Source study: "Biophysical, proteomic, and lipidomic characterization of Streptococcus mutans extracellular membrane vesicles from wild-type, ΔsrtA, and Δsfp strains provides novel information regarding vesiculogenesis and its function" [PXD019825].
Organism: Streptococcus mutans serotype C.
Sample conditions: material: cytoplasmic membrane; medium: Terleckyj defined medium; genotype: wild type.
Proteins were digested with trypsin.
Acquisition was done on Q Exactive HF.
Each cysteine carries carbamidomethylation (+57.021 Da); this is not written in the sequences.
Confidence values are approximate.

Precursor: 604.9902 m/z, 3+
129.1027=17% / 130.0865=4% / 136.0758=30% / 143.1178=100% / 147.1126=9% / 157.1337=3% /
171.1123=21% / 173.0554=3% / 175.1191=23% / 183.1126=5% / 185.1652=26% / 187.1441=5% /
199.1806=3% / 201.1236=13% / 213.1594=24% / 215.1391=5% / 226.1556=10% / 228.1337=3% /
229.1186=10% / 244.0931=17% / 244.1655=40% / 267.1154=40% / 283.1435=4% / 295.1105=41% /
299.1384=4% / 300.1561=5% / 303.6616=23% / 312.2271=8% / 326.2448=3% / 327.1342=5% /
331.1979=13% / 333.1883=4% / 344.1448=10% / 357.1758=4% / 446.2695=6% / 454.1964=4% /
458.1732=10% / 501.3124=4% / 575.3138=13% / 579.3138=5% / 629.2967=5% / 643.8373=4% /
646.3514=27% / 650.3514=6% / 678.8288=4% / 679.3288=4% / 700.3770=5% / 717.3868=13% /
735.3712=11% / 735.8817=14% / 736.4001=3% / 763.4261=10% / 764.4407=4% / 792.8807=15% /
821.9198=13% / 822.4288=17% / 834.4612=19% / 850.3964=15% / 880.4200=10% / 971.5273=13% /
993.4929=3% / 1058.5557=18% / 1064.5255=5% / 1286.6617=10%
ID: AVGDALDLSHALAFTSPK (prob. 0.99)
Modified residues: none
Calculated monoisotopic mass: 1811.9418 Da
Bonds covered: 13 of 17
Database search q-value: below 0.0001
Protein match: L-lactate dehydrogenase (ldh, P26283)
Position in protein: 47-64
Organism: Streptococcus mutans
Neutral mass: 1811.949 Da
Annotation:
129.1027  y1-H2O+
130.0865  y1-NH3+
143.1178  a2+
147.1126  y1+
171.1123  b2+
226.1556  y2-H2O+
228.1337  b3+
244.0931  internal GDA
244.1655  y2+
300.1561  internal DAL
331.1979  y3+
357.1758  internal GDAL
579.3138  y5+
643.8373  y12++
650.3514  y6+
700.3770  y13++
763.4261  y7+
821.9198  y16++
822.4288  y16++ M+1
834.4612  y8+
971.5273  y9+
1058.5557  y10+
1286.6617  y12+
Likely interfering peptide: VLVILEEGNQAAELSAR, 3+, precursor 604.66. Ions: y1+ 175.1191, b2+ 213.1594, b3+ 312.2271, y3+ 333.1883, y4+ 446.2695, y5+ 575.3138, y6+ 646.3514, y7+ 717.3868